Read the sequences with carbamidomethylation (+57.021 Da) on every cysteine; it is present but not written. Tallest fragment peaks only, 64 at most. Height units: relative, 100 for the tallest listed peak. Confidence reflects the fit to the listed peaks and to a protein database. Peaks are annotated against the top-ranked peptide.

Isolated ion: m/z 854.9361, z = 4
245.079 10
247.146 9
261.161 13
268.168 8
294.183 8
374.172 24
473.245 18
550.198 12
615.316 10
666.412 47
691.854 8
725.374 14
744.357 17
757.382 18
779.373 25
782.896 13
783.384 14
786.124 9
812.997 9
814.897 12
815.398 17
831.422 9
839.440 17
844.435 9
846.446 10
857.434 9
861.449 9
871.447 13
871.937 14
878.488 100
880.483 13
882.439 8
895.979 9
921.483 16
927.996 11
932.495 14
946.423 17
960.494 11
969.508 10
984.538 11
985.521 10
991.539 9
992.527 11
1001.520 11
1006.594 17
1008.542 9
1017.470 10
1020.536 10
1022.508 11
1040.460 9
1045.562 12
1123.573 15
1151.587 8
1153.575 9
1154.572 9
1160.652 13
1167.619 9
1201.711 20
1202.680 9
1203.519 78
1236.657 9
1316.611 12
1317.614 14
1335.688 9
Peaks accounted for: y8 at 878.488, b12 at 1203.519, y6 at 666.412, y14 2+ at 757.382, y9 at 1006.594, b7 at 744.357, y16-CH4SO 2+ at 839.440, b9 at 946.423, y15 2+ iso1 at 815.398, b13 iso1 at 1317.614, y15-CH4SO 2+ at 782.896, y16 2+ at 871.447, b13 at 1316.611, y15 2+ at 814.897, y17 2+ at 927.996, y18 2+ at 1001.520, y18-H2O 2+ at 992.527, b6 at 615.316, b10 at 1017.470, y8-NH3 at 861.449, y17-CH4SO 2+ at 895.979
Putative peptide: YPPSVAESDAADIVFLIDSSDAM(ox)KPDGIAHIR
Assignment confidence: 90%
Other candidates: none
Modifications: oxidation on M23; Theoretical neutral mass: 3415.6606 Da; Mass error: +16.0 ppm; Matched intensity: 48%; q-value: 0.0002; Measured neutral mass: 3415.715 Da

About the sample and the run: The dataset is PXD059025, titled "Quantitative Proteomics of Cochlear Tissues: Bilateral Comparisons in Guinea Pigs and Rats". The study's record names Rattus norvegicus and Cavia porcellus. Experimental condition: run type: fraction series; material: cochlea (whole tissue); health: healthy; extract: SDS-PAGE in-gel trypsin digest; fraction: gel slice 2. Enzyme used for proteolysis: trypsin. Mass spectrometer: Q Exactive. Fragmentation method: HCD.